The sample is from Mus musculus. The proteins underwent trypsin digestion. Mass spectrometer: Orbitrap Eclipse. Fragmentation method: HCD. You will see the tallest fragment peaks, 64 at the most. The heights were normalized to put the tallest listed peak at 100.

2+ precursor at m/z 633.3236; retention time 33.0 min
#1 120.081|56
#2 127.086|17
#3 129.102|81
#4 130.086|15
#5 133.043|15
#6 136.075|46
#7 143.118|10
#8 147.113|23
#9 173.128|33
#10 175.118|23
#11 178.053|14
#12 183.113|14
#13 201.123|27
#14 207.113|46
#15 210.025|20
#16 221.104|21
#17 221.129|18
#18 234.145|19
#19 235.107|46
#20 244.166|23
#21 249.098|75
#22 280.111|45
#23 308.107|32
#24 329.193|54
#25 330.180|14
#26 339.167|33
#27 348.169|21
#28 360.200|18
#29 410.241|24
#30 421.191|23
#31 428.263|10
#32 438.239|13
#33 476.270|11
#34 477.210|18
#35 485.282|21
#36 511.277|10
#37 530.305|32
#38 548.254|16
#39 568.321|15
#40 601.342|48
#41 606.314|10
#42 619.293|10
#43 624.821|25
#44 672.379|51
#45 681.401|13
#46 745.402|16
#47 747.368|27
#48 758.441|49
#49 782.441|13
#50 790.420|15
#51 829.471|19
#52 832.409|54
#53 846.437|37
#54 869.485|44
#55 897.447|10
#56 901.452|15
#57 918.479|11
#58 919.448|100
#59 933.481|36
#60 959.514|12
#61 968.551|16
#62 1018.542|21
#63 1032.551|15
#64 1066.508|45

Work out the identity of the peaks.
* 147.113 = y1 +K
* 234.145 = y2 +S
* 476.270 = y4 +LE
* 918.479 = y8
* 249.098 = b2 +[-17.0265]-QH
* 348.169 = b3 +V
* 477.210 = b4 +E
* 548.254 = b5 +A
* 129.102 = y1-H2O
* 130.086 = y1-NH3
* 901.452 = y8-NH3
* 221.104 = a2

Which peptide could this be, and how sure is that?
  [-17.0265]-QHVEAIELESK | 0.99
Probably mixed in: C[+57.0215]FIVGADNVGSK, 2+, precursor 633.81. Ions: b2 308.107, b3 421.191, y8 747.368, y9 846.437, y10 959.514